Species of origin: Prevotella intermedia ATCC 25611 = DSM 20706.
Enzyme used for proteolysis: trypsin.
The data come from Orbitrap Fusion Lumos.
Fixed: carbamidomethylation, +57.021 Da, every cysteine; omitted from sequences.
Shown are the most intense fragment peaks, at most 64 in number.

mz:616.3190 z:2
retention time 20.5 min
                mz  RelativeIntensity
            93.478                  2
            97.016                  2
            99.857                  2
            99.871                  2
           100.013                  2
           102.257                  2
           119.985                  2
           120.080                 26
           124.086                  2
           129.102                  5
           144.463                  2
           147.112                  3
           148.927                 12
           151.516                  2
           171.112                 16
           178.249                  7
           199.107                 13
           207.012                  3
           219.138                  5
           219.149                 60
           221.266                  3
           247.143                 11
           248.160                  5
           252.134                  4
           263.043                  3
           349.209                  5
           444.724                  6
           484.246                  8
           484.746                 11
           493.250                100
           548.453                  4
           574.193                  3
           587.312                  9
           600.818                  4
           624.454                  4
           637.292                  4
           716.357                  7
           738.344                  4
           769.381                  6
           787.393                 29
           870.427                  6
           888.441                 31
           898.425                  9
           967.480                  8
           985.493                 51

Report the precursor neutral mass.
The calculation (m/z − 1.00728) × 2 returns 1230.623 Da.

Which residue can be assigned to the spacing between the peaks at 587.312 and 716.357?
The step is 129.045; glutamate (E) has residue mass 129.043 and matches it.

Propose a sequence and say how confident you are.
#1 FVPTAETHTTK, confident

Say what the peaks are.
y9++ at 493.250, a2+ at 219.149, y9+ at 985.493, y8+ at 888.441, y7+ at 787.393, F immonium at 120.080, int PT-CO at 171.112, int PT at 199.107, b2+ at 247.143, y5+ at 587.312, y9-H2O+ at 967.480, y9-H2O++ at 484.246, y6+ at 716.357, y8++ at 444.724, y7-H2O+ at 769.381, y8-H2O+ at 870.427, y2+ at 248.160, y1-H2O+ at 129.102, y3+ at 349.209, int PTAETH at 637.292, y1+ at 147.112

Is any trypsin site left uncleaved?
Missed sites: 0.

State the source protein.
Uncharacterized protein (CTM62_11385, A0A2D3LAA4), residues 63 to 73 (not unique: other genes encoding it, 11).

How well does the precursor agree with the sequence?
Theoretical m/z 616.3195; mass error -0.8 ppm.